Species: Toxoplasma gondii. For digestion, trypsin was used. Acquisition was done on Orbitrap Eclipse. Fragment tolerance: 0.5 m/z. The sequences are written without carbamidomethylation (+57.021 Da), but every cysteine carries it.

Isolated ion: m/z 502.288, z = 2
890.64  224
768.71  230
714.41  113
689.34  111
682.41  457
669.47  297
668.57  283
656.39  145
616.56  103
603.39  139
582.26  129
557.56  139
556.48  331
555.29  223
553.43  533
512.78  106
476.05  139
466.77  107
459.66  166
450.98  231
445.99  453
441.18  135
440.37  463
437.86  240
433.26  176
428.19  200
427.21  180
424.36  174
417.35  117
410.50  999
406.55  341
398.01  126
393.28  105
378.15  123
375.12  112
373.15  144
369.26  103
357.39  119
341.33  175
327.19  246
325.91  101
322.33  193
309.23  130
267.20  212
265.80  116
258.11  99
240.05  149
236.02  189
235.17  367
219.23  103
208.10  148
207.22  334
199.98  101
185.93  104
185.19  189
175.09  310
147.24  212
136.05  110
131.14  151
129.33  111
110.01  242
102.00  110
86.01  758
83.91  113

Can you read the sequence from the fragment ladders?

From precursor m/z 502.288 and charge 2+, the neutral mass comes to 1002.561 Da.

y series, reading in from the C-terminus, initial value water plus a proton (19.018):
y1 175.09: +156.07 = R
y3 369.26: +194.17 = a gap that fits G + H, or P + P (order open)
y4 440.37: +71.11 = A
y5 553.43: +113.06 = L/I
y6 682.41: +128.98 = E
y8 890.64: +208.23 = a gap that fits A + H (order open)
Gap from the last y ion to MH+: 112.93 = L/I

Series: b; read from: N-terminus; start: a proton (1.007):
b2 185.19: +184.18 = a gap that fits A + L/I, or P + S (order open)
b3 322.33: +137.14 = H

The complement of y 890.64 lies 71.25 from b 185.19: A

From these steps alone: LAHELA(194.17 Da)R. I and L are not distinguished.

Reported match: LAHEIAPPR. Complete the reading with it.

194.17 = PP (calculated 194.106)
Its calculated mass is 1002.561 Da, and the precursor gives 1002.561.

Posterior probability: 0.99
Peak labels:
* 110.01 = Imm-H
* 175.09 = y1
* 185.19 = b2
* 322.33 = b3
* 369.26 = y3
* 410.50 = y7 2+
* 433.26 = b4-H2O
* 440.37 = y4
* 441.18 = y4 13C
* 445.99 = y8 2+
* 553.43 = y5
* 682.41 = y6
* 714.41 = b7-H2O
* 890.64 = y8